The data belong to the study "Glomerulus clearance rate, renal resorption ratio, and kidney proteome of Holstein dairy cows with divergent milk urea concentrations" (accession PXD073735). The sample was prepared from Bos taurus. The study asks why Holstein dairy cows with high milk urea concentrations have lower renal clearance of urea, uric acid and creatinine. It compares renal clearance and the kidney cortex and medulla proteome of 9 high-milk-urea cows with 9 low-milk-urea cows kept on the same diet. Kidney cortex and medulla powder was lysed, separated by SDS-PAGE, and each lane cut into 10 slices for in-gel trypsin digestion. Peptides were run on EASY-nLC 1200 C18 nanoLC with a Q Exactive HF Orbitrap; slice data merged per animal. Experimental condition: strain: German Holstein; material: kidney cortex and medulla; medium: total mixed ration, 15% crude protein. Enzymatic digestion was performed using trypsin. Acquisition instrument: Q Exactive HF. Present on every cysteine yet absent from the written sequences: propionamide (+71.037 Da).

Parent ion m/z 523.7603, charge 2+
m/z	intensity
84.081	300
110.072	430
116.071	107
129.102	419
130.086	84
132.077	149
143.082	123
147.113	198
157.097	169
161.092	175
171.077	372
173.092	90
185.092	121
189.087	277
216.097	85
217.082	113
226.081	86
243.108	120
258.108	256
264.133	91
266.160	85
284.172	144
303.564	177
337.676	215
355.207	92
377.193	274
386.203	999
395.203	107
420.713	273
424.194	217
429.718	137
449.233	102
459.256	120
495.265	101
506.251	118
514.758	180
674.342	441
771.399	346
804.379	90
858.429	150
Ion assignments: y1 +K at 147.11 | y4 +SQS at 449.23 | y6 +PQ at 674.34 | y6(2+) at 337.68 | y7 +P at 771.40 | y7(2+) at 386.20 | y8 +S at 858.43 | y8(2+) at 429.72 | b2 +ST at 189.09 | y1-18 at 129.10 | y1-17 at 130.09 | y7-18(2+) at 377.19 | y8-18(2+) at 420.71 | b2-18 at 171.08 | b3-18 at 258.11 | a2 at 161.09 | precursor-18(2+) at 514.76 | internal SP-28 at 157.10 | internal SP at 185.09 | internal QS at 216.10 | imm. K-17 at 84.08
Best hit: STSPPQSQSK 99%
PTMs: none
Elemental formula: C42H71N13O18
Theoretical neutral mass: 1045.5040 Da
Precursor error: +2.0 ppm
Explained intensity: 69%
Bonds covered: 5 of 9
From protein: BAR/IMD domain-containing adapter protein 2 (BAIAP2, Q5EAD0)
Location: 324-333
Observed mass: 1045.506 Da
Residues whose order the peaks leave open: S1-T2, P5-Q6, S7-S9